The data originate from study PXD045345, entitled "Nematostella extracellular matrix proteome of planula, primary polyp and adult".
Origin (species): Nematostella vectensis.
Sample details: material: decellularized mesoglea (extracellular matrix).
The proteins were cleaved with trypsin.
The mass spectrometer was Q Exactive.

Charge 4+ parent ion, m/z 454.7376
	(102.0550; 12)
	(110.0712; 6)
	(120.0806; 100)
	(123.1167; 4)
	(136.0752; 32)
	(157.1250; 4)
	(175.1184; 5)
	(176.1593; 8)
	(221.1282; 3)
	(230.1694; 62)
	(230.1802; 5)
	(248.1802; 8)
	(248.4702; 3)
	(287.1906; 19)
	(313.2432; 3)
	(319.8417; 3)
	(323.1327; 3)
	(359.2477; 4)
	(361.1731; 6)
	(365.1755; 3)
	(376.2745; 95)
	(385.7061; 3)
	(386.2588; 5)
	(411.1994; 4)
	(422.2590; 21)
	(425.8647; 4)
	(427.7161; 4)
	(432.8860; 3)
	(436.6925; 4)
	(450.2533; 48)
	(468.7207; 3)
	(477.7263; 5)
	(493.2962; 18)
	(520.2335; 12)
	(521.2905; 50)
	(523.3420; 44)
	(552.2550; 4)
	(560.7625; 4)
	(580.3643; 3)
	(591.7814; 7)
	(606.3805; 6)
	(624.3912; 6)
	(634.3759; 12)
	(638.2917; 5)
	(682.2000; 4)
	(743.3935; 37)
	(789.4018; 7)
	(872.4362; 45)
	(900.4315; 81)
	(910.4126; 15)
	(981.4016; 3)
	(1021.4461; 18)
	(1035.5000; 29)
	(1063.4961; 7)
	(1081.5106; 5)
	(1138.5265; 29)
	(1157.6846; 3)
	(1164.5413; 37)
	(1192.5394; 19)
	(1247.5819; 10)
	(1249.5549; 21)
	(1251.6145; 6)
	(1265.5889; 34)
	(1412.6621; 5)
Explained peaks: {"120.0806": "immonium F", "376.2745": "y1", "900.4315": "b6", "230.1694": "cleaved tag", "521.2905": "b3", "450.2533": "b2", "872.4362": "a6", "523.3420": "y2", "1164.5413": "y7-H2O", "136.0752": "immonium Y", "1035.5000": "a7", "422.2590": "a2", "1192.5394": "b8", "287.1906": "b1", "493.2962": "a3", "102.0550": "immonium E", "634.3759": "b4", "1063.4961": "b7", "591.7814": "y7²⁺", "606.3805": "y3-H2O", "624.3912": "y3", "359.2477": "y1-NH3"}
Suggested sequence: (+229.16)-GYALVEYETFK(+229.16) and a calcium ion in place of two protons (+37.947 Da), position not fixed by the fragments (0.90)